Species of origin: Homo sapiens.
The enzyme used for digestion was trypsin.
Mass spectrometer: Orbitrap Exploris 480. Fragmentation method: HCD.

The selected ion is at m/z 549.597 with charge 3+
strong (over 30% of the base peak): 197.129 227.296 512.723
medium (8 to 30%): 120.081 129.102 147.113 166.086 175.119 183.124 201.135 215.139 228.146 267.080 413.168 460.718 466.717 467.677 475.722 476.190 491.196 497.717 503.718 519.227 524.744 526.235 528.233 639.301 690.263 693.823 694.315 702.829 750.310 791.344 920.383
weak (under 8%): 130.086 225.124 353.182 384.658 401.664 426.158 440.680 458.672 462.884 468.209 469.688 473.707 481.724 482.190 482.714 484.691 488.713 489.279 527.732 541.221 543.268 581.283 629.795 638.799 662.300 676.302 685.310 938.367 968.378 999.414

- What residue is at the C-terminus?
  It is lysine (K).

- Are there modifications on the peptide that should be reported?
  No, nothing to report.

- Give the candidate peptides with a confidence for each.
  * ELQDLKEEEEEQK: 0.99

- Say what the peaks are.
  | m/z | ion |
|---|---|
| 129.10 | y1-H2O+ |
| 130.09 | y1-NH3+ |
| 147.11 | y1+ |
| 215.14 | a2+ |
| 225.12 | b2-H2O+ |
| 353.18 | b3-H2O+ |
| 468.21 | b4-H2O+ |
| 524.74 | y8++ |
| 581.28 | y9++ |
| 629.80 | y10-H2O++ |
| 638.80 | y10++ |
| 662.30 | y5+ |
| 693.82 | y11-H2O++ |
| 694.32 | y11-NH3++ |
| 702.83 | y11++ |
| 791.34 | y6+ |
| 920.38 | y7+ |

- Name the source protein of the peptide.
  Inositol 1,4,5-triphosphate receptor associated 1 (IRAG1, Q9Y6F6), residues 789 to 801.

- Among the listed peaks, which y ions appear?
  y1, y5, y6, y7, y8, y9, y10 and y11.

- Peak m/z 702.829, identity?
  The peak at m/z 702.829 comes from y11++, that is, the last 11 residues (QDLKEEEEEQK), charge 2+.